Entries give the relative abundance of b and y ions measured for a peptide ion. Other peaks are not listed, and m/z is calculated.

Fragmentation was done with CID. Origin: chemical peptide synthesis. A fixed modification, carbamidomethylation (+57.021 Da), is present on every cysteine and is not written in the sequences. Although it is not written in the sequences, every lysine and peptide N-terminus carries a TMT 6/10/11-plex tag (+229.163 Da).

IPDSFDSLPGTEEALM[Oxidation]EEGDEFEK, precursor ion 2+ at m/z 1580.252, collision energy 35
505.318/20 y2
555.334/360 b3
642.366/30 b4
652.387/80 y3
781.429/430 y4
789.434/60 b5
896.456/40 y5
904.461/999 b6
951.430/10 y14++
953.478/320 y6
991.493/290 b7
1028.467/70 y16++
1082.520/180 y7
1085.009/30 y17++
1104.578/559 b8
1128.525/30 y18++
1186.038/10 y19++
1201.630/40 b9
1211.563/170 y8
1258.652/20 b10
1259.573/60 y20++
1303.089/30 y21++
1358.598/110 y9
1359.699/130 b11
1360.602/80 y22++
1409.129/120 y23++
1471.682/180 y10
1488.742/100 b12
1542.719/130 y11
1617.785/110 b13
1671.762/70 y12
1688.822/50 b14
1800.805/40 y13
1801.906/170 b15
1901.852/30 y14
1948.941/20 b16
1958.874/30 y15

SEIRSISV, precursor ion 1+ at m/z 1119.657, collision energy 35
317.202/10 b1
446.245/170 b2
559.329/130 b3
561.336/40 y5
674.420/999 y6
715.430/320 b4
802.462/110 b5
803.462/70 y7
915.546/130 b6
1002.578/260 b7

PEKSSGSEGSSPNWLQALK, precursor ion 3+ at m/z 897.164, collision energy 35
376.276/420 y1
407.265/30 b3++
450.781/20 b4++
456.266/80 b2
489.360/420 y2
494.313/50 y6++
522.808/50 b6++
560.397/639 y3
566.324/100 b7++
599.861/90 y8++
630.845/460 b8++
643.377/50 y9++
659.356/180 b9++
686.893/20 y10++
688.456/899 y4
702.872/410 b10++
715.404/40 y11++
746.388/759 b11++
779.925/40 y12++
794.915/50 b12++
801.540/709 y5
813.523/70 b3
823.441/40 y13++
851.952/759 y14++
900.555/20 b4
938.984/10 y16++
944.976/719 b14++
987.619/380 y6
1001.518/999 b15++
1044.609/50 b6
1065.547/829 b16++
1101.066/300 b17++
1101.662/480 y7
1117.613/130 y17++
1131.641/60 b7
1157.608/150 b18++
1182.134/50 y18++
1198.715/509 y8
1260.684/140 b8
1285.747/80 y9
1317.705/70 b9
1372.779/30 y10
1404.737/110 b10
1429.800/110 y11
1491.769/270 b11
1558.843/20 y12
1702.865/40 b13

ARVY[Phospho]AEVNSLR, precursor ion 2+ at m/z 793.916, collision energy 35
288.203/80 y2
301.207/270 b1
359.198/50 y6++
375.235/120 y3
457.308/250 b2
489.278/200 y4
500.247/80 b6++
549.781/110 b7++
556.377/200 b3
588.346/999 y5
606.802/370 b8++
643.816/330 y10++
650.318/200 b9++
706.860/360 b10++
717.389/360 y6
799.406/90 b4
870.444/90 b5
999.486/829 b6
1031.456/200 y8
1098.555/270 b7
1130.524/380 y9
1212.598/230 b8
1286.625/140 y10
1299.630/40 b9
1412.714/180 b10

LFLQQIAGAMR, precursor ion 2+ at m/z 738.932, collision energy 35
306.159/20 y2
343.254/480 b1
377.197/20 y3
434.218/100 y4
490.323/539 b2
505.255/210 y5
603.407/360 b3
618.339/170 y6
731.465/180 b4
746.398/150 y7
859.524/529 b5
874.456/420 y8
972.608/310 b6
987.540/589 y9
1043.645/290 b7
1100.667/110 b8
1134.609/999 y10
1171.704/170 b9
1302.744/190 b10

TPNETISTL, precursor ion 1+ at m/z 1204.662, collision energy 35
542.314/70 b3
663.356/10 y6
671.356/370 b4
772.404/749 b5
874.452/410 y8
885.488/999 b6
972.520/549 b7
1073.568/629 b8

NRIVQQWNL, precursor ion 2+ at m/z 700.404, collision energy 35
420.766/20 b5++
432.224/10 y3
484.796/120 b6++
500.314/40 b2
528.801/20 y8++
560.283/10 y4
577.835/180 b7++
613.398/30 b3
634.857/999 b8++
712.467/50 b4
840.525/60 b5
968.584/80 b6
1056.595/10 y8
1154.663/40 b7